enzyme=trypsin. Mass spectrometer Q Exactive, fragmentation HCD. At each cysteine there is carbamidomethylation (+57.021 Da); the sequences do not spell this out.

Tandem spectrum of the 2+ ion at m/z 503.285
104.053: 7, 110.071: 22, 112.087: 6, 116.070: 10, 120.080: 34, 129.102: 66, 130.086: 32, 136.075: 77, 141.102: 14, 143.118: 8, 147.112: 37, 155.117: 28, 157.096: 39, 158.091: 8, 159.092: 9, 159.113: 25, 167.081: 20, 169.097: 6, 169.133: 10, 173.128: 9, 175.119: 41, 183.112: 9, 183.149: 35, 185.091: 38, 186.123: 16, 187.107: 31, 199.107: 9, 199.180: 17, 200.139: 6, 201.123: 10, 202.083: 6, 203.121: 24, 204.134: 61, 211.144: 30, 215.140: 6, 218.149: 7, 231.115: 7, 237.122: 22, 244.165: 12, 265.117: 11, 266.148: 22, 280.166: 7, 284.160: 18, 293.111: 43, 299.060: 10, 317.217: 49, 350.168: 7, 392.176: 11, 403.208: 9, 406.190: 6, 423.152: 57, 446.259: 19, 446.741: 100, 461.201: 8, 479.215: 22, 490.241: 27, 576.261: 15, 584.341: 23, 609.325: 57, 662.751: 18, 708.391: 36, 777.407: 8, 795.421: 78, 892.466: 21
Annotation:
- 147.112: y1
- 204.134: y2
- 317.217: y3
- 446.259: y4
- 609.325: y5
- 708.391: y6
- 795.421: y7
- 892.466: y8
- 446.741: y8++
- 211.144: b2
- 129.102: y1-H2O
- 130.086: y1-NH3
- 186.123: y2-H2O
- 187.107: y2-NH3
- 777.407: y7-H2O
- 280.166: b3-H2O
- 183.149: a2
- 157.096: internal-PS-CO
- 167.081: internal-PS-H2O
- 185.091: internal-PS
- 265.117: internal-YE-CO
- 266.148: internal-PSV-H2O
- 284.160: internal-PSV
- 293.111: internal-YE
- 350.168: internal-SVY
- 479.215: internal-SVYE
- 576.261: internal-PSVYE
- 136.075: immonium Y
Proposed sequence: LPSVYEIGK - 99%
Monoisotopic mass: 1004.5542 Da | Bond coverage: 8 of 8 | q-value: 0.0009 | Neutral mass: 1004.555 Da | Order not fixed by the main ion series: none